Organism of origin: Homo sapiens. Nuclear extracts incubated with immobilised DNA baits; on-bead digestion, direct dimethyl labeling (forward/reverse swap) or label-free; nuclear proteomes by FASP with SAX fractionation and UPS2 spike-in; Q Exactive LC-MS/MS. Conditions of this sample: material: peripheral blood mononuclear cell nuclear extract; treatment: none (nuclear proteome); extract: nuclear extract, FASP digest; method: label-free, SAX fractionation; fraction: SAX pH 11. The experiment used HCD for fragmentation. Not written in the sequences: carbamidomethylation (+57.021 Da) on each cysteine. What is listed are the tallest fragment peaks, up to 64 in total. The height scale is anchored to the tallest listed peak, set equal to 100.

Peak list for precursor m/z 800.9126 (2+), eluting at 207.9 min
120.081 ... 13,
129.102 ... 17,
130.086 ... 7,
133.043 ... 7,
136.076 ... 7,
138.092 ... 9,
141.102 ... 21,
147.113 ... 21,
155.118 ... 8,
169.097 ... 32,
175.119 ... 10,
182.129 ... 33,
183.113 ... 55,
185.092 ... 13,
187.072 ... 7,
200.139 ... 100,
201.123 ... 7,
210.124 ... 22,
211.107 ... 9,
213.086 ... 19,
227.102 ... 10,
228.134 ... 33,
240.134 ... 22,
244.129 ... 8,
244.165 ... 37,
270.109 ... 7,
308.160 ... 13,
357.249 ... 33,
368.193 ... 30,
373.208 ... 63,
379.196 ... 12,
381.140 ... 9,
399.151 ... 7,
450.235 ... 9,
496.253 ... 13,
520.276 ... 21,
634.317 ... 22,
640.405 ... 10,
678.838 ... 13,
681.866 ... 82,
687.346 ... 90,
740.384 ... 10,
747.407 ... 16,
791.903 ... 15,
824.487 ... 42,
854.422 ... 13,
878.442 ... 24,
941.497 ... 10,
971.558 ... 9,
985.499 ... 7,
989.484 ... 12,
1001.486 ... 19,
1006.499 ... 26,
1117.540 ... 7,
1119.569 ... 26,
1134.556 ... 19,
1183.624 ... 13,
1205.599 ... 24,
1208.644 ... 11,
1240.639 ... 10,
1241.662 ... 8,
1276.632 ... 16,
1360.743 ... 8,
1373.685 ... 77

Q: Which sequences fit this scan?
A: QVPAAQQMLNFPEK
Assignment confidence: 99%

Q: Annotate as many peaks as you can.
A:
ion	m/z
y1	147.113
y3	373.208
y4	520.276
y5	634.317
y6	747.407
y7	878.442
y8	1006.499
y9	1134.556
y10	1205.599
y11	1276.632
y12	1373.685
y12^2	687.346
b2	228.134
b8	854.422
y1-H2O	129.102
y1-NH3	130.086
y8-NH3	989.484
y9-NH3	1117.540
y12-NH3^2	678.838
b2-H2O	210.124
b2-NH3	211.107
b3-NH3	308.160
b4-NH3	379.196
b5-NH3	450.235
a2	200.139
parent-H2O^2	791.903
int. PA-CO	141.102
int. PA	169.097
int. PE	227.102
int. PAA	240.134
int. PAAQ	368.193
int. PAAQQ	496.253
imm. F	120.081

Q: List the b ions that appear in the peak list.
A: b2 and b8.

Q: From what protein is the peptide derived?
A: SWI/SNF complex subunit SMARCC1 (SMARCC1, Q92922), residues 575 to 588.